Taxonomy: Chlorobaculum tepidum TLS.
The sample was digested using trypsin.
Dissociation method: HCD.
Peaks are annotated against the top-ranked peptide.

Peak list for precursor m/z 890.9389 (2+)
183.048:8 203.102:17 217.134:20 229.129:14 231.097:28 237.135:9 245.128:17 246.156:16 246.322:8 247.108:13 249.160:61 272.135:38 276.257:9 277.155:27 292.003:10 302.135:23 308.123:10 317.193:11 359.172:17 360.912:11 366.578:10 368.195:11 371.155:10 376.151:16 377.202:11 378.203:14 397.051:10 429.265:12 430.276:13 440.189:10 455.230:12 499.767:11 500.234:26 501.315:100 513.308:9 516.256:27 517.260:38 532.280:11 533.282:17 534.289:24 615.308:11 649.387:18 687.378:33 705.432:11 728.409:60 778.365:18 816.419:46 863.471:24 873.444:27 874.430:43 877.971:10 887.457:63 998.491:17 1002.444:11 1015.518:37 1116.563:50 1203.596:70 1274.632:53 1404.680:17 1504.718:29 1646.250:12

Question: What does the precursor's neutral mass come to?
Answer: Neutral mass: 1779.863 Da; formula: (m/z − 1.00728) × 2.

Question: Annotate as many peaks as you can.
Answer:
internal-TE-CO 203.10
y2-NH3 229.13
internal-TE 231.10
y2 246.16
a2 249.16
b2 277.16
internal-TEA 302.14
y3 317.19
b3 378.20
y4 430.28
y5 501.32
y7 687.38
y8 816.42
y9 887.46
y10-NH3 998.49
y10 1015.52
y11 1116.56
y12 1203.60
y13 1274.63
y15 1504.72

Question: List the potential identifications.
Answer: IYTEASTQAEADALAAR
Estimated confidence: high
Lower-ranked matches: none close

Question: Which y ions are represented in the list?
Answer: y2, y3, y4, y5, y7, y8, y9, y10, y11, y12, y13 and y15.